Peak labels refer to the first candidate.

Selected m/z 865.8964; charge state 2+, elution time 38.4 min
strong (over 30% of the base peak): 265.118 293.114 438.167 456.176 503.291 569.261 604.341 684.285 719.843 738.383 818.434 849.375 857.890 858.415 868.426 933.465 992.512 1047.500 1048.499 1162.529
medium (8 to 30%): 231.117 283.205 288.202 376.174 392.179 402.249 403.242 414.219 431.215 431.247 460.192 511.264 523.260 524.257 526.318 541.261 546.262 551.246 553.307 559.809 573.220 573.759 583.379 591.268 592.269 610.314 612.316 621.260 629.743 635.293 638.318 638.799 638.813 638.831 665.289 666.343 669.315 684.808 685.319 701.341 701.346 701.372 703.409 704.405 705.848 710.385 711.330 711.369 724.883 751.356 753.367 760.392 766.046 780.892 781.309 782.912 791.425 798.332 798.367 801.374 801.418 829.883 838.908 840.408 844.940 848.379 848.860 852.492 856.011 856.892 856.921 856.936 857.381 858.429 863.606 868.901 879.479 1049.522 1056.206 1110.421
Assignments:
288.202	y2
402.249	y3
503.291	y4
604.341	y5
703.409	y6
818.434	y7
933.465	y8
1047.500	y9
524.257	y9++
1162.529	y10
638.318	y11++
719.843	y12++
801.374	y13++
293.114	b2
456.176	b3
569.261	b4
684.285	b5
798.332	b6
801.418	y7-NH3
711.330	y12-NH3++
438.167	b3-H2O
551.246	b4-H2O
781.309	b6-NH3
1110.421	b9-NH3
265.118	a2
856.892	prec-H2O++
857.381	prec-NH3++
392.179	internal YLD
1048.499	y9 M+1
Top candidate: EYYLDNDDVTTNIR [99%]
Chemical formula: C74H111N19O29 | Precursor neutral mass: 1729.778 Da | Order not fixed by the main ion series: I13-R14

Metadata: The sample derives from Phocaeicola dorei CL02T00C15. Biofilms in SAB+ medium under anaerobic conditions; tryptic digestion; label-free nanoLC (C18 PepSep) coupled to timsTOF Pro in DDA-PASEF mode. The sample: strain: CL02T00C15; medium: SAB+ broth. Protease used: trypsin. Instrument | timsTOF Pro.